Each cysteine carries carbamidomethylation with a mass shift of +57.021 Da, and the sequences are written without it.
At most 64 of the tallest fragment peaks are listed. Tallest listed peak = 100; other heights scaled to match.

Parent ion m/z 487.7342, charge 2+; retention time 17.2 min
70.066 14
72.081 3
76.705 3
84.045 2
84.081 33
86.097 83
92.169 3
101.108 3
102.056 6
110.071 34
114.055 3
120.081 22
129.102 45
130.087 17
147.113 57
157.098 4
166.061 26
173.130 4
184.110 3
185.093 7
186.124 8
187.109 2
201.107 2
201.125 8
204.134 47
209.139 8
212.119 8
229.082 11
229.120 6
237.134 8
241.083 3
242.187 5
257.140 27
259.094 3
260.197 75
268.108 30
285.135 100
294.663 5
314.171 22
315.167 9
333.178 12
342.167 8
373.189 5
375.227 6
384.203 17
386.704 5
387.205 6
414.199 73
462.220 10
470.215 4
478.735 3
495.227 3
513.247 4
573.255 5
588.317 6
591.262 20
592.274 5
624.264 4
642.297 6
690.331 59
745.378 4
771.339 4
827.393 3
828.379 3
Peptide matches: {"FHVEEEGK": "99%"}
Chemical formula: C43H63N11O15 | Calculated mass: 973.4505 Da | Precursor mass error: +3.4 ppm | Share of listed intensity explained: 64% | Cleavages seen: 7 of 7 | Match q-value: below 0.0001 | Observed mass: 973.454 Da
Marked peaks: y_1 = 147.113; y_2 = 204.134; y_3 = 333.178; y_4 = 462.220; y_5 = 591.262; y_6 = 690.331; y_7 = 827.393; y_7(2+) = 414.199; b_2 = 285.135; b_3 = 384.203; b_4 = 513.247; b_6 = 771.339; y_1-18 = 129.102; y_1-17 = 130.087; y_2-18 = 186.124; y_2-17 = 187.109; y_3-18 = 315.167; y_5-18 = 573.255; a_2 = 257.140; int VE-28 = 201.125; int HV-28 = 209.139; int VE = 229.120; int HV = 237.134; int EE-18 = 241.083; int EE = 259.094; imm V = 72.081; imm E-18 = 84.045; imm K-17 = 84.081; imm K = 101.108; imm E = 102.056; imm H = 110.071; imm F = 120.081

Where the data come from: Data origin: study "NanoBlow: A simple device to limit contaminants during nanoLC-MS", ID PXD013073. The sample was obtained from Mus musculus. Sample details: material: brain tryptic digest; dose: 100 ng peptide injected. Digestion was done with trypsin. Setup: Q Exactive, HCD.